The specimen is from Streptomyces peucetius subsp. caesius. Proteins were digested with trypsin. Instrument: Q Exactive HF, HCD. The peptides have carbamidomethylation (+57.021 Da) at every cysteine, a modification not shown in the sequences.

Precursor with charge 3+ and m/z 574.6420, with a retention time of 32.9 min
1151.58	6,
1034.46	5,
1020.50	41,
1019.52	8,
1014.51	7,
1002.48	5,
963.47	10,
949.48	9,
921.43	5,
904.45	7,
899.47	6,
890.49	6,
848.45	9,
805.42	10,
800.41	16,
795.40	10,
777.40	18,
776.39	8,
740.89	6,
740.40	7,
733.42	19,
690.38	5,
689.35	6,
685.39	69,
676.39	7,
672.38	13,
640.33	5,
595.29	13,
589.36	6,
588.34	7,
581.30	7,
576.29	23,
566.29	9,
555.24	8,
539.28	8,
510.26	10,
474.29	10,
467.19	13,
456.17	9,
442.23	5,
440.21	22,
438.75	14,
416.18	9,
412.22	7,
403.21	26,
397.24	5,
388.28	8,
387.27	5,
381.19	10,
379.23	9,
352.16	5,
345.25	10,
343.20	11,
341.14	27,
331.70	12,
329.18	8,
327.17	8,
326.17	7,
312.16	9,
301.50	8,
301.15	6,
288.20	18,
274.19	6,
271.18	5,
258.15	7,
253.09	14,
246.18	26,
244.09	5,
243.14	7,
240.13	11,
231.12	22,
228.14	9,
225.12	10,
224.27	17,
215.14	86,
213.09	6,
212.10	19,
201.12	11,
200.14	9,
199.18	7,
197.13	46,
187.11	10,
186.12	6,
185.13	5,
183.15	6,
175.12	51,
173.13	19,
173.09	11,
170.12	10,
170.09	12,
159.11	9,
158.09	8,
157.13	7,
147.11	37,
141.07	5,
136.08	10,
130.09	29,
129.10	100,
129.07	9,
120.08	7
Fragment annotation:
147.11: y1+
246.18: y2+
345.25: y3+
173.13: y3++
474.29: y4+
588.34: y5+
685.39: y6+
343.20: y6++
800.41: y7+
899.47: y8+
1014.51: y9+
1151.58: y10+
576.29: y10++
640.33: y11++
740.40: y13++
243.14: b2+
412.22: b7++
689.35: b12++
129.10: y1-H2O+
130.09: y1-NH3+
225.12: b2-H2O+
312.16: b3-H2O+
690.38: b6-H2O+
805.42: b7-H2O+
403.21: b7-H2O++
1019.52: b9-H2O+
1020.50: b9-NH3+
510.26: b9-H2O++
215.14: a2+
341.14: internal-PNE
352.16: internal-HDV
381.19: internal-KHD
440.21: internal-PNEV
456.17: internal-DPNE
467.19: internal-HDVD
539.28: internal-PNEVV
Rank 1: ELSIKHDVDPNEVVK [99%]
Calculated mass: 1720.8996 Da
Share of listed intensity explained: 52%
Bond coverage: 12 of 14
Species: Streptomyces peucetius
Neutral mass: 1720.904 Da
Order not fixed by the main ion series: E1-L2, S3-I4